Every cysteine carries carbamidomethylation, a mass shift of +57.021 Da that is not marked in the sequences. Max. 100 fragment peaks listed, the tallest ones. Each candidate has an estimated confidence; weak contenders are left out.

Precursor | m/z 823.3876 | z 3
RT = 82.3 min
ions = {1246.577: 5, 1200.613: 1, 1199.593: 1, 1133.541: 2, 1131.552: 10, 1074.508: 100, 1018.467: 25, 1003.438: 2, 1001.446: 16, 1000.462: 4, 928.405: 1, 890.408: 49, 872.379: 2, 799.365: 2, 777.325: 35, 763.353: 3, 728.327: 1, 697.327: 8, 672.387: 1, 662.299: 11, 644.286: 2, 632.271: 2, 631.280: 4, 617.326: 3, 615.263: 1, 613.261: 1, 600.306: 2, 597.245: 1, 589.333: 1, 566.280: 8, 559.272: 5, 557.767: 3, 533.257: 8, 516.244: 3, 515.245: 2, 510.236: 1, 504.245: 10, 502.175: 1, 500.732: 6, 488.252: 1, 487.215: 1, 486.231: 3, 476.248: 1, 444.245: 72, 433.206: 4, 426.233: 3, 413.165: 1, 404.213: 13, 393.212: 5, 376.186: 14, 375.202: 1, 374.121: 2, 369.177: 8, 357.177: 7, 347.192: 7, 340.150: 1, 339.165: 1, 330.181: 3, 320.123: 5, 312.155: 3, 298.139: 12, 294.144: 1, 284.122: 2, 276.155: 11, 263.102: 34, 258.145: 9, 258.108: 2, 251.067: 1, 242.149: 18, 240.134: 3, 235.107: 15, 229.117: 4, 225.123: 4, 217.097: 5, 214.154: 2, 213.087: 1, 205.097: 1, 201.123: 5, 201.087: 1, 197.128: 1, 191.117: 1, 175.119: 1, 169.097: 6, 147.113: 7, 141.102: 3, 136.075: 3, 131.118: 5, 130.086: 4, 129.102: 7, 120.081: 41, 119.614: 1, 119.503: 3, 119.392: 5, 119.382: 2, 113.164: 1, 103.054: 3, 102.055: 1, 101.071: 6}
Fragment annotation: 101.071 imm Q; 102.055 a1; 120.081 imm F; 129.102 y1-H2O; 130.086 y1-NH3; 147.113 y1; 225.123 b2-H2O; 258.108 EGA internal; 258.145 y2-H2O; 276.155 y2; 347.192 y3; 357.177 DIQ internal; 374.121 DEE internal; 376.186 FDI internal; 404.213 y4; 500.732 y9-H2O++; 504.245 FDIQ internal; 515.245 y5-H2O; 533.257 y5; 557.767 y10-NH3++; 566.280 y10++; 644.286 y6-H2O; 662.299 y6; 697.327 y12++; 777.325 y7; 890.408 y8; 1000.462 y9-H2O; 1001.446 y9-NH3; 1018.467 y9; 1131.552 y10; 1246.577 y11
Proposed sequence: EIMMALEEKFDIQLDEEGAEK
Reliability: almost certain
Next best: none in contention
PTMs: none
Theoretical neutral mass: 2467.1498 Da
Precursor mass error: -3.6 ppm
Matched intensity: 46%
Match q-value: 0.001
Cleavage: one end was not made by the enzyme

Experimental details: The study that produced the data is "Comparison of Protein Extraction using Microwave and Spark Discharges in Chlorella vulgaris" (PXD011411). Sample species: Chlorella vulgaris. Sample details: material: whole cells; treatment: spark discharge; extract: pellet; time: directly processed. Proteolysis: trypsin. Fragmentation: HCD; instrument: Q Exactive.